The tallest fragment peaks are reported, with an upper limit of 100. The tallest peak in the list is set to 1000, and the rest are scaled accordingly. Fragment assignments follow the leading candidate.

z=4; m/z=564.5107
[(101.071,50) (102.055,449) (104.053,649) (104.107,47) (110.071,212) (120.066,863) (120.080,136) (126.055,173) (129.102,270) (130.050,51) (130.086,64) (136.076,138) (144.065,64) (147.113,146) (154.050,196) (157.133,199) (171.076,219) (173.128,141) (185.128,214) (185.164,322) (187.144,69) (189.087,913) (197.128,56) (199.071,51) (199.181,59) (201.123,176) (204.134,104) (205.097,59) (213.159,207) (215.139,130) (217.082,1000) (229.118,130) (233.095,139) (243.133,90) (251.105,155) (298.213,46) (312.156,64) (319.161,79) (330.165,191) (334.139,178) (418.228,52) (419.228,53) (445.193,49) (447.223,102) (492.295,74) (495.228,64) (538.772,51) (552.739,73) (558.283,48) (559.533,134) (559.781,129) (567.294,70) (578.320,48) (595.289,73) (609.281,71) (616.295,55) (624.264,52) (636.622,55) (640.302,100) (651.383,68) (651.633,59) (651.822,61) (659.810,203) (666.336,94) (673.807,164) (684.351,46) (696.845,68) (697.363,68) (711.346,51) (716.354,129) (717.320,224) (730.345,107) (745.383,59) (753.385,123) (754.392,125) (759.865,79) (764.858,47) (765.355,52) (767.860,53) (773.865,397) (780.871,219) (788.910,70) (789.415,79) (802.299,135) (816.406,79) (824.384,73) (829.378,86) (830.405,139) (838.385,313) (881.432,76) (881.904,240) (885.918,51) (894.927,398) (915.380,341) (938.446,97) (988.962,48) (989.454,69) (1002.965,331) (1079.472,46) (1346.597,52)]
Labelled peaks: 120.066 -> y(1); 251.105 -> y(2); 217.082 -> b(2); 330.165 -> b(3); 445.193 -> b(4); 759.865 -> b(13) 2+; 824.384 -> b(14) 2+; 881.904 -> b(15) 2+; 938.446 -> b(16) 2+; 1002.965 -> b(17) 2+; 102.055 -> y(1)-H2O; 233.095 -> y(2)-H2O; 199.071 -> b(2)-H2O; 312.156 -> b(3)-H2O; 189.087 -> a(2); 101.071 -> imm(Q); 104.053 -> imm(M); 110.071 -> imm(H)
Putative IDs:
  SELDTIDSQHRVHEDIEMT (confidence 99%)
Modified residues: none; Calculated monoisotopic mass: 2254.0172 Da; Precursor mass error: -1.5 ppm; Bonds covered: 9 of 18; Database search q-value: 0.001; Specificity: one end was not made by the enzyme; Order not fixed by the main ion series: S1-E2, T5-H13

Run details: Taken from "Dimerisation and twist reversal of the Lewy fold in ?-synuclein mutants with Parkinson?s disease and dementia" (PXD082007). The sample originates from Homo sapiens. Experimental condition: material: brain; extract: sarkosyl-insoluble fraction; method: label-free LC-MS/MS, Q Exactive Plus. Proteins were cut into peptides with trypsin. The data were collected using HCD fragmentation.